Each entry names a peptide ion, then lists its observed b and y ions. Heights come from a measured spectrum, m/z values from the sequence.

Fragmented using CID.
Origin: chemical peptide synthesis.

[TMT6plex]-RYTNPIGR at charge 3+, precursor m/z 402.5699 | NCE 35
173.116, 2 y3²⁺
175.119, 26 y1
193.639, 13 b1²⁺
221.642, 27 y4²⁺
232.140, 27 y2
275.171, 3 b2²⁺
278.664, 2 y5²⁺
325.695, 7 b3²⁺
329.188, 8 y6²⁺
345.224, 36 y3
382.716, 77 b4²⁺
386.271, 16 b1
431.243, 46 b5²⁺
442.277, 100 y4
487.785, 32 b6²⁺
516.295, 52 b7²⁺
549.335, 2 b2
556.320, 10 y5
650.382, 4 b3
657.368, 6 y6
764.425, 4 b4
820.431, 3 y7

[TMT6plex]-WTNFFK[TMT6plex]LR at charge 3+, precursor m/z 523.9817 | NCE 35
175.119, 19 y1
288.203, 5 y2
396.768, 5 y4²⁺
416.250, 16 b1
470.303, 16 y5²⁺
517.297, 8 b2
527.324, 3 y6²⁺
577.848, 22 y7²⁺
631.340, 30 b3
641.871, 78 b6²⁺
645.461, 5 y3
698.413, 100 b7²⁺
778.409, 16 b4
792.529, 3 y4
925.477, 3 b5
1154.688, 3 y7

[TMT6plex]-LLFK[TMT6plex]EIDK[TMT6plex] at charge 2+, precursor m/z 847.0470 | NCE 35
343.254, 12 b1
376.276, 69 y1
456.338, 11 b2
491.303, 9 y2
545.847, 8 y5²⁺
601.899, 3 b6²⁺
603.407, 7 b3
604.387, 15 y3
619.381, 6 y6²⁺
659.413, 52 b7²⁺
675.924, 20 y7²⁺
733.429, 13 y4
960.665, 12 b4
1089.707, 18 b5
1090.687, 19 y5
1202.791, 10 b6
1237.756, 14 y6
1317.818, 100 b7
1350.840, 14 y7

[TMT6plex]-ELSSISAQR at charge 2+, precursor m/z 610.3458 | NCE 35
175.119, 8 y1
303.178, 4 y2
331.185, 30 y6²⁺
359.213, 66 b1
374.215, 6 y3
461.247, 18 y4
472.297, 38 b2
559.329, 29 b3
574.331, 15 y5
646.361, 55 b4
661.363, 24 y6
748.395, 73 y7
759.445, 58 b5
846.477, 60 b6
861.479, 100 y8
917.514, 32 b7
1045.573, 52 b8

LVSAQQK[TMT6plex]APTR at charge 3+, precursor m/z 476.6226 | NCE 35
213.160, 9 b2
373.219, 7 y3
401.261, 3 y5²⁺
444.257, 5 y4
465.290, 6 y6²⁺
492.806, 3 b7²⁺
528.324, 7 b8²⁺
529.319, 7 y7²⁺
564.838, 4 y8²⁺
608.354, 100 y9²⁺
627.346, 1 b6
657.888, 3 y10²⁺

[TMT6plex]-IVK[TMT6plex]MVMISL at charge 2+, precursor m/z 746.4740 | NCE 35
343.254, 5 b1
442.323, 3 b2
465.814, 9 b4²⁺
515.348, 38 b5²⁺
575.350, 1 y8²⁺
580.869, 100 b6²⁺
637.411, 84 b7²⁺
680.927, 61 b8²⁺
693.367, 1 y6
799.581, 2 b3
930.621, 2 b4
1029.689, 4 b5
1050.625, 4 y7
1149.694, 6 y8
1160.730, 2 b6

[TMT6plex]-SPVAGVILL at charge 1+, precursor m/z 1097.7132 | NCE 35
317.202, 2 b1
513.323, 12 b3
584.361, 18 b4
641.382, 32 b5
740.450, 80 b6
781.518, 9 y8
853.534, 100 b7
966.619, 94 b8

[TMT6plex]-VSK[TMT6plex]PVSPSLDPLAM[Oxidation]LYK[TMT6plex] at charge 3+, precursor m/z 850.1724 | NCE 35
329.239, 1 b1
376.276, 4 y1
387.268, 3 b3²⁺
485.328, 4 b5²⁺
528.845, 10 b6²⁺
539.339, 12 y2
540.820, 9 y7²⁺
620.887, 5 b8²⁺
652.423, 8 y3
677.429, 6 b9²⁺
734.942, 100 b10²⁺
746.918, 3 y11²⁺
773.529, 3 b3
783.469, 4 b11²⁺
799.459, 6 y4
839.968, 6 y13²⁺
870.581, 5 b4
875.529, 13 b13²⁺
949.047, 4 b14²⁺
969.650, 3 b5
1005.589, 8 b15²⁺
1056.682, 4 b6
1080.632, 27 y7
1087.121, 3 b16²⁺
1110.639, 3 y16²⁺
1195.659, 6 y8
1353.851, 1 b9
1468.878, 5 b10
1492.828, 1 y11

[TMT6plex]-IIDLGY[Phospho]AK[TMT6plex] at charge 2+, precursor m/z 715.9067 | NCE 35
343.254, 23 b1
376.276, 24 y1
447.313, 8 y2
456.338, 19 b2
488.241, 1 y6²⁺
571.365, 100 b3
684.449, 23 b4
690.343, 6 y3
741.471, 6 b5
747.364, 30 y4
860.448, 92 y5
975.475, 32 y6
984.500, 9 b6
1055.538, 17 b7
1088.559, 31 y7

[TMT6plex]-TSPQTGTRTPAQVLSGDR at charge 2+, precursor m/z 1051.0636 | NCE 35
331.218, 2 b1
418.250, 3 b2
434.199, 1 y4
547.283, 1 y5
643.361, 2 b4
646.352, 1 y6
728.391, 3 b12²⁺
729.887, 1 y14²⁺
744.409, 2 b5
774.410, 1 y7
777.925, 4 b13²⁺
801.430, 2 b6
834.468, 6 b14²⁺
842.442, 9 y16²⁺
877.984, 3 b15²⁺
885.958, 3 y17²⁺
902.478, 1 b7
906.494, 3 b16²⁺
942.500, 15 y9
964.008, 100 b17²⁺
1043.548, 1 y10
1058.579, 2 b8
1159.627, 4 b9
1327.717, 1 b11
1455.775, 2 b12
1554.844, 2 b13
1667.928, 5 b14
1754.960, 1 b15
1770.909, 2 y17
1811.981, 1 b16
1927.008, 48 b17

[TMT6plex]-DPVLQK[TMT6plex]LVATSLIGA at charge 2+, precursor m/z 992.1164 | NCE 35
345.197, 9 b1
541.318, 2 b3
626.905, 9 b7²⁺
654.402, 3 b4
676.439, 23 b8²⁺
711.958, 20 b9²⁺
731.430, 1 y8
762.482, 21 b10²⁺
782.461, 3 b5
805.998, 40 b11²⁺
844.514, 3 y9
862.540, 67 b12²⁺
919.082, 100 b13²⁺
947.593, 42 b14²⁺
1139.719, 3 b6
1201.772, 3 y10
1252.803, 3 b7
1329.830, 2 y11
1351.871, 7 b8
1422.908, 3 b9
1442.914, 1 y12
1523.956, 1 b10
1639.036, 8 y14

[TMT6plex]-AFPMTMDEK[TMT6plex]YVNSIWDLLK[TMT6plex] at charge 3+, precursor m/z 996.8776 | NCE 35
301.207, 5 b1
376.276, 18 y1
448.276, 21 b2
489.360, 11 y2
602.444, 40 y3
676.369, 4 b4
717.471, 12 y4
755.396, 18 b9²⁺
777.417, 4 b5
836.928, 15 b10²⁺
886.462, 21 b11²⁺
903.550, 29 y5
908.457, 2 b6
919.053, 19 y11²⁺
943.483, 20 b12²⁺
983.574, 28 y12²⁺
986.999, 10 b13²⁺
1016.634, 5 y6
1023.484, 29 b7
1041.088, 5 y13²⁺
1043.541, 21 b14²⁺
1103.666, 9 y7
1106.608, 4 y14²⁺
1136.581, 13 b15²⁺
1152.527, 8 b8
1157.132, 4 y15²⁺
1194.094, 100 b16²⁺
1217.709, 16 y8
1222.652, 2 y16²⁺
1250.636, 21 b17²⁺
1271.178, 77 y17²⁺
1307.178, 10 b18²⁺
1316.778, 9 y9
1344.713, 14 y18²⁺
1479.841, 6 y10
1509.785, 2 b9
1837.099, 1 y11

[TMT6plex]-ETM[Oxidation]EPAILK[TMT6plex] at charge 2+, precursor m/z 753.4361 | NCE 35
359.213, 18 b1
376.276, 32 y1
460.260, 14 b2
489.360, 33 y2
602.444, 12 y3
607.296, 6 b3
673.481, 7 y4
736.339, 27 b4
770.534, 100 y5
833.391, 1 b5
899.576, 15 y6
904.428, 7 b6
1017.512, 15 b7
1046.612, 5 y7
1130.596, 18 b8
1147.659, 12 y8